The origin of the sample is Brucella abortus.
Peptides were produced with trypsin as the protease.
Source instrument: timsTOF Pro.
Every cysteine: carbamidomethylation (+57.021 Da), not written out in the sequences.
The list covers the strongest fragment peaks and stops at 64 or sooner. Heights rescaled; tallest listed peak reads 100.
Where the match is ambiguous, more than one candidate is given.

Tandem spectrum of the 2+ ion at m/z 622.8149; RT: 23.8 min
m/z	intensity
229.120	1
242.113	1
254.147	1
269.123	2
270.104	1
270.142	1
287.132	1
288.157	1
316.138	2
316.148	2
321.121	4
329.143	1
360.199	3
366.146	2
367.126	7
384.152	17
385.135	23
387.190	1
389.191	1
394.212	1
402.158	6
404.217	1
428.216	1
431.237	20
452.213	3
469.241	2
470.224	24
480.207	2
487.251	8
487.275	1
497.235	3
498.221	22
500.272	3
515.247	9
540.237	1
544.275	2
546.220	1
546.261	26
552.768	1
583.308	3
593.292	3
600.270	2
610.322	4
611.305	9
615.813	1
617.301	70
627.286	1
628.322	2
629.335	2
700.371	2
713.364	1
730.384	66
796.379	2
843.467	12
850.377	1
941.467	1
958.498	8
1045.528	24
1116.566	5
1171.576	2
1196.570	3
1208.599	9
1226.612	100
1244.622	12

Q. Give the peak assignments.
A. 229.120 = DI internal | 269.123 = b3-H2O+ | 287.132 = b3+ | 316.148 = SDI internal | 360.199 = y3+ | 384.152 = b4-H2O+ | 385.135 = b4-NH3+ | 387.190 = ASDI internal | 402.158 = b4+ | 431.237 = y4+ | 487.251 = a5+ | 497.235 = b5-H2O+ | 498.221 = b5-NH3+ | 515.247 = b5+ | 546.261 = y5+ | 600.270 = y6-NH3+ | 610.322 = b6-H2O+ | 611.305 = b6-NH3+ | 617.301 = y6+ | 628.322 = b6+ | 713.364 = y7-NH3+ | 730.384 = y7+ | 796.379 = b8-H2O+ | 843.467 = y8+ | 941.467 = y9-NH3+ | 958.498 = y9+ | 1045.528 = y10+ | 1116.566 = y11+ | 1244.622 = parent+

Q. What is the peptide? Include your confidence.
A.
  QASDIIADAANR - confident, 99%